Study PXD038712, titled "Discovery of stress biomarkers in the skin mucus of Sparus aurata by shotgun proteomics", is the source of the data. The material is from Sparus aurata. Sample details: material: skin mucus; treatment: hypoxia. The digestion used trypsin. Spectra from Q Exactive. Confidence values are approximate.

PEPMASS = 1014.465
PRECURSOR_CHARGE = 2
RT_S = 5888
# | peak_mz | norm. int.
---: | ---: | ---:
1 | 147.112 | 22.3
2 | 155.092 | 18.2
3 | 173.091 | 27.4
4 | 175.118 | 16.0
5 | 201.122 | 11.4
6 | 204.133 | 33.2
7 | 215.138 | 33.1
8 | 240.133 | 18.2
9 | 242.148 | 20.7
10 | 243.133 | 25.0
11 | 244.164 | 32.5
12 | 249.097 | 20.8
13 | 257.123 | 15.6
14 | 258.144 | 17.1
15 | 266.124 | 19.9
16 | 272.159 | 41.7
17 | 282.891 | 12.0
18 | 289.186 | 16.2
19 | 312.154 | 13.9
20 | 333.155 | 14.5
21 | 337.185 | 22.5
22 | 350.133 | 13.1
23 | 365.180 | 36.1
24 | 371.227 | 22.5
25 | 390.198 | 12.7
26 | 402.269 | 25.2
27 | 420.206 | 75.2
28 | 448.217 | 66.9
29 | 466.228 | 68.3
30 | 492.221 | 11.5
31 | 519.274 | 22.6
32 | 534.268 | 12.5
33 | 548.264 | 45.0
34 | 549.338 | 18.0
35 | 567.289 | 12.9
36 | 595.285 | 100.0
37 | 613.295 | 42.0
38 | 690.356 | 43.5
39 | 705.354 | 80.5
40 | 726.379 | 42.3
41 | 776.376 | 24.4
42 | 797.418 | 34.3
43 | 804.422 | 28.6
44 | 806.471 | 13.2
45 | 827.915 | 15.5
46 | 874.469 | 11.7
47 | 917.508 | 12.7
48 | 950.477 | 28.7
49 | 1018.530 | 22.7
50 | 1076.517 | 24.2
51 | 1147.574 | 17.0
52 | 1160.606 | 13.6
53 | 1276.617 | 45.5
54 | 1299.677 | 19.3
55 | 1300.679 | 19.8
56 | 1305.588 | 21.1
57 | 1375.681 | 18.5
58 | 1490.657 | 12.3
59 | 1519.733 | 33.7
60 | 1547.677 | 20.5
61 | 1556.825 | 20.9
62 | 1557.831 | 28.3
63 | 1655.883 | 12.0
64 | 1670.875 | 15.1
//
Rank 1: ESYEGSVEENTIGVEVMR 0.90
Modified residues: none; Calculated mass: 2026.9154 Da; Protein match: Desmoglein 2 (LOC115573164, A0A671Y448); Position in protein: 254-271; Species: Sparus aurata
Fragment annotation: 175.118 y1, 534.268 y4, 690.356 y6, 1018.530 y9, 1147.574 y10, 1276.617 y11, 1375.681 y12, 1519.733 y14